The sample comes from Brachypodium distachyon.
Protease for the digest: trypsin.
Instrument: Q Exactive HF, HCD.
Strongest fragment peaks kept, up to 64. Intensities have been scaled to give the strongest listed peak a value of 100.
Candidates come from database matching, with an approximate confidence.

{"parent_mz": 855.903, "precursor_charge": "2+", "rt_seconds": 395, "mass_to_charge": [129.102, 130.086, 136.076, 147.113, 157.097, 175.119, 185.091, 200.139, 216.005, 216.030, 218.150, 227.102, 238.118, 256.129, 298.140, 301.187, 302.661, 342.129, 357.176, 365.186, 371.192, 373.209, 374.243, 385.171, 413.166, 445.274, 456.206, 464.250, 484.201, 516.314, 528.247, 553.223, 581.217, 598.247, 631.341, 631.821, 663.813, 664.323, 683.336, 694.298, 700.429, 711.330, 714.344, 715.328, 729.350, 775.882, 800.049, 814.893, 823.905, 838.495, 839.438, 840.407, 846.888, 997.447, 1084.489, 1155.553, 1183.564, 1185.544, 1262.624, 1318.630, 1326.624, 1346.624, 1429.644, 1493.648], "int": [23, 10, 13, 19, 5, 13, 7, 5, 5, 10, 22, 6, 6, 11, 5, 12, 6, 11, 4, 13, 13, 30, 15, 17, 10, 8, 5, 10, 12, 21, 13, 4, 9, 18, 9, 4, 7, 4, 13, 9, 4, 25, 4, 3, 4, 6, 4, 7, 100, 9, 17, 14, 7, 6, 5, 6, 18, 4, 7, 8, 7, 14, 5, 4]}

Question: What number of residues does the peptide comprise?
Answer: Number of residues: 15.

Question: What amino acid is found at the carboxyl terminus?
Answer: Lysine, symbol K.

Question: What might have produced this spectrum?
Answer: SPAEPTREESVYM(ox)AK (99%)

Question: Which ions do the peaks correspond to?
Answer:
- 147.113: y(1)
- 218.150: y(2)
- 365.186: y(3)
- 528.247: y(4)
- 714.344: y(6)
- 1326.624: y(11)
- 663.813: y(11)^2
- 185.091: b(2)
- 256.129: b(3)
- 385.171: b(4)
- 997.447: b(9)
- 1084.489: b(10)
- 1183.564: b(11)
- 1346.624: b(12)
- 1493.648: b(13)
- 129.102: y(1)-H2O
- 130.086: y(1)-NH3
- 200.139: y(2)-H2O
- 301.187: y(3)-CH4SO
- 464.250: y(4)-CH4SO
- 631.821: y(11)-CH4SO^2
- 238.118: b(3)-H2O
- 157.097: a(2)
- 357.176: a(4)
- 1318.630: a(12)
- 823.905: prec-CH4SO^2
- 846.888: prec-H2O^2
- 298.140: int. PAE
- 136.076: imm Y

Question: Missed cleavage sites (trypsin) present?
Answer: Number missed: 1, directly after R7.

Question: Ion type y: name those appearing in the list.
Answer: y1, y2, y3, y4, y6 and y11.